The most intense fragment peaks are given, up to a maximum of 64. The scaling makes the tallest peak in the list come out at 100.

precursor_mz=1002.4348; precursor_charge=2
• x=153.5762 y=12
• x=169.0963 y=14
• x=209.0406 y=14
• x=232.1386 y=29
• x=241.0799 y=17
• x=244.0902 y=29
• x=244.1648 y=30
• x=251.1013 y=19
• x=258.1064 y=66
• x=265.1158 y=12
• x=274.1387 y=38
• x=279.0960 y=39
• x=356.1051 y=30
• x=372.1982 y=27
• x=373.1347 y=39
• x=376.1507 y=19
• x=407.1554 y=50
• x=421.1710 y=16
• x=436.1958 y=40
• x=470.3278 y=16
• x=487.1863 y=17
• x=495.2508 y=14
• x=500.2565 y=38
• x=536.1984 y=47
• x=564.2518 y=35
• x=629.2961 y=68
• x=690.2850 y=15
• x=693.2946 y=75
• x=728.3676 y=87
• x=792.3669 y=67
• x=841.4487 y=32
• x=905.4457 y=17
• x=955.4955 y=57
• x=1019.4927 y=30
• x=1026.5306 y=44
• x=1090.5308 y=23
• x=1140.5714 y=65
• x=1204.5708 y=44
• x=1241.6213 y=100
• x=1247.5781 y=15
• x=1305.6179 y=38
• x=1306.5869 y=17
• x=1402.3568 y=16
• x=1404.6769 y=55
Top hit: YDQEYTNANIVEQGM(+15.99)GR
Confidence: 99%
Molecular formula: C83H126N24O32S; Mass error: -7.0 ppm; Share of listed intensity explained: 75%; Source protein: Putative monohem cytochrome c (NITMOv2_3641, A0A0K2GGE8); Protein positions: 206-222; Species: Nitrospira moscoviensis; Precursor neutral mass: 2002.855 Da; Order not fixed by the main ion series: Y1-D2, G14-M15, G16-R17
Ions assigned:
| m/z | ion |
|---|---|
| 232.1386 | y2 |
| 436.1958 | y4 |
| 564.2518 | y5 |
| 693.2946 | y6 |
| 792.3669 | y7 |
| 905.4457 | y8 |
| 1019.4927 | y9 |
| 1090.5308 | y10 |
| 1204.5708 | y11 |
| 1305.6179 | y12 |
| 279.0960 | b2 |
| 407.1554 | b3 |
| 536.1984 | b4 |
| 372.1982 | y4-CH4SO |
| 500.2565 | y5-CH4SO |
| 629.2961 | y6-CH4SO |
| 728.3676 | y7-CH4SO |
| 841.4487 | y8-CH4SO |
| 955.4955 | y9-CH4SO |
| 1026.5306 | y10-CH4SO |
| 1140.5714 | y11-CH4SO |
| 1241.6213 | y12-CH4SO |
| 1404.6769 | y13-CH4SO |
| 251.1013 | a2 |
| 373.1347 | int. DQE |
| 421.1710 | int. QEY |

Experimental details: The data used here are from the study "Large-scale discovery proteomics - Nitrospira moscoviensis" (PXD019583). Material from Nitrospira moscoviensis was analysed. Recorded for this sample: run type: fraction series; strain: M-1; genome: NZ_CP011801.1; material: cells; medium: NOB mineral salts medium with nitrite; setting: membrane bioreactor, steady state; extract: soluble protein fraction, high pH reversed-phase fractionated; fraction: high pH fraction 2. Digestion enzyme: trypsin. Instrument used: Q Exactive.